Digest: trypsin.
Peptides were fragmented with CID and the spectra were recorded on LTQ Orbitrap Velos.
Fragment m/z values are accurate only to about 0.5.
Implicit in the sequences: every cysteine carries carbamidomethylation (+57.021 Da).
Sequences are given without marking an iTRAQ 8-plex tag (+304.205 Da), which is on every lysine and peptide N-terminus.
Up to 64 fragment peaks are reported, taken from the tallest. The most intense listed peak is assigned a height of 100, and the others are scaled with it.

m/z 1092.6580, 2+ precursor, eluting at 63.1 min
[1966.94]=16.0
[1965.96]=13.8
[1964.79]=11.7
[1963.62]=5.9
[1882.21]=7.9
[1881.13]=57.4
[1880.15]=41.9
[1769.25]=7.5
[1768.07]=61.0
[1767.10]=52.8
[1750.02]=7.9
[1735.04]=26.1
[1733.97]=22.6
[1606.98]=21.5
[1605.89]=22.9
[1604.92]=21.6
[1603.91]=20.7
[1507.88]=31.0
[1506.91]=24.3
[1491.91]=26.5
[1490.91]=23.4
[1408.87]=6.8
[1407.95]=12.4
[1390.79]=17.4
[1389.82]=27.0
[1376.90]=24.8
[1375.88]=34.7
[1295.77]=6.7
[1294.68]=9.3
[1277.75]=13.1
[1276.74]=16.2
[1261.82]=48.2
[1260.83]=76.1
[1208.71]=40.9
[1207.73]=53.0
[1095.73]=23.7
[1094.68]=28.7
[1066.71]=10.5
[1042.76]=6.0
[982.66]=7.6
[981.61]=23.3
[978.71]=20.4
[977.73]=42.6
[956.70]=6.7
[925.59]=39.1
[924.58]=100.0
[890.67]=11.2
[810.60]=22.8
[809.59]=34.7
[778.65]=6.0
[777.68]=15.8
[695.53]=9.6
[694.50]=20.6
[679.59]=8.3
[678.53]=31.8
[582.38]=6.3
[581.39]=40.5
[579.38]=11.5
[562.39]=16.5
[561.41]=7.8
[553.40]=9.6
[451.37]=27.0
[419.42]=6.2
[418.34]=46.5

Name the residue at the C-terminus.
That is lysine (K).

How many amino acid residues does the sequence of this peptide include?
Length: 14 residues.

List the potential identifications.
IYIDDGLISLVVQK
Confidence in the match: 99%
Also possible: nothing close

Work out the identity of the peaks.
- 451.37: y1+
- 579.38: y2+
- 678.53: y3+
- 777.68: y4+
- 890.67: y5+
- 977.73: y6+
- 1260.83: y9+
- 1375.88: y10+
- 1490.91: y11+
- 1603.91: y12+
- 1767.10: y13+
- 418.34: b1+
- 581.39: b2+
- 694.50: b3+
- 809.59: b4+
- 924.58: b5+
- 981.61: b6+
- 1094.68: b7+
- 1207.73: b8+
- 1294.68: b9+
- 1407.95: b10+
- 1506.91: b11+
- 1733.97: b13+
- 561.41: y2-H2O+
- 562.39: y2-NH3+
- 1750.02: y13-NH3+
- 1276.74: b9-H2O+
- 1389.82: b10-H2O+
- 553.40: a2+
- 419.42: b1+ isotope
- 582.38: b2+ isotope
- 679.59: y3+ isotope
- 695.53: b3+ isotope
- 778.65: y4+ isotope
- 810.60: b4+ isotope
- 925.59: b5+ isotope
- 978.71: y6+ isotope
- 982.66: b6+ isotope
- 1095.73: b7+ isotope
- 1208.71: b8+ isotope
- 1261.82: y9+ isotope
- 1277.75: b9-H2O+ isotope
- 1295.77: b9+ isotope
- 1376.90: y10+ isotope
- 1390.79: b10-H2O+ isotope
- 1408.87: b10+ isotope
- 1491.91: y11+ isotope
- 1604.92: y12+ isotope
- 1735.04: b13+ isotope
- 1768.07: y13+ isotope

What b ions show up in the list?
b1, b2, b3, b4, b5, b6, b7, b8, b9, b10, b11 and b13.

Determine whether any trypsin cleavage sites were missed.
Zero.